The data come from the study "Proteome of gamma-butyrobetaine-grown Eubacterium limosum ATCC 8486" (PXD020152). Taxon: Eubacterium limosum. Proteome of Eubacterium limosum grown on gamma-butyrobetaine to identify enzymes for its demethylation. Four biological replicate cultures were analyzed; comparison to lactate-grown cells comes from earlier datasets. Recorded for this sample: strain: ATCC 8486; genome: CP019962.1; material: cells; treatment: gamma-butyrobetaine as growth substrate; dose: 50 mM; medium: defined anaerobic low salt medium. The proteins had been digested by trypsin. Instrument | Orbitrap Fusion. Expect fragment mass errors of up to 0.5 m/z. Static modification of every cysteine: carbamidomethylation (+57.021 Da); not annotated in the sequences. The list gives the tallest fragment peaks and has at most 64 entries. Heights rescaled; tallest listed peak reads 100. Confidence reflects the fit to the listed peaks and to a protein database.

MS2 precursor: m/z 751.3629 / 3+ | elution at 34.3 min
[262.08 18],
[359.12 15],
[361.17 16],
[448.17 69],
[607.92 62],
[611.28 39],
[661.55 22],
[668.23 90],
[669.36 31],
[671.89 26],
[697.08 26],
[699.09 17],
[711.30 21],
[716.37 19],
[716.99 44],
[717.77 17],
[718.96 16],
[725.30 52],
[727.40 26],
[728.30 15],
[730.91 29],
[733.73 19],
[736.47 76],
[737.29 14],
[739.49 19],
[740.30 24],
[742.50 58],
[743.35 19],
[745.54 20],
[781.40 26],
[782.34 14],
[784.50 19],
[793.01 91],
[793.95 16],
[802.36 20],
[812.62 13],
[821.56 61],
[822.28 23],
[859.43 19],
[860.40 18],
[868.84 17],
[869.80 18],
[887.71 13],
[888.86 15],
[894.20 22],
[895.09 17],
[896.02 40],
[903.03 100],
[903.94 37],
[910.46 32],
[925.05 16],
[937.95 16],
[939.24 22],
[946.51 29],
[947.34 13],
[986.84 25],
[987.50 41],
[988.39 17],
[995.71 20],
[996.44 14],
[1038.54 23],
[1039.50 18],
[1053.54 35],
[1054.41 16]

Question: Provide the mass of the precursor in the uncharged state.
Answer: 2251.067 Da = 3 × (m/z − 1.00728).

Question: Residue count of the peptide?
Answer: The peptide has 19 residues.

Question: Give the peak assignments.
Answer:
262.08: y2
361.17: y3
448.17: y4
611.28: y5
668.23: y6
781.40: y7
910.46: y8
1038.54: y9
987.50: b8
607.92: b10++
671.89: b11++
736.47: b12++
793.01: b13++
821.56: b14++
903.03: b15++
946.51: b16++
996.44: b17++
1053.54: b18++
727.40: b12-H2O++
745.54: precursor-H2O+++
669.36: y6 isotope
782.34: y7 isotope
988.39: b8 isotope
1039.50: y9 isotope

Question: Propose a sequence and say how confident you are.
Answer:
#1 HYVDEITENLQELGYSVDK (prob. 0.99)

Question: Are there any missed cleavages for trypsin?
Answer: No.

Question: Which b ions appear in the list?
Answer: b8, b10, b11, b12, b13, b14, b15, b16, b17 and b18.

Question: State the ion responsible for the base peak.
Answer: The peak at m/z 903.03 comes from b15++, that is, the first 15 residues (HYVDEITENLQELGY), charge 2+.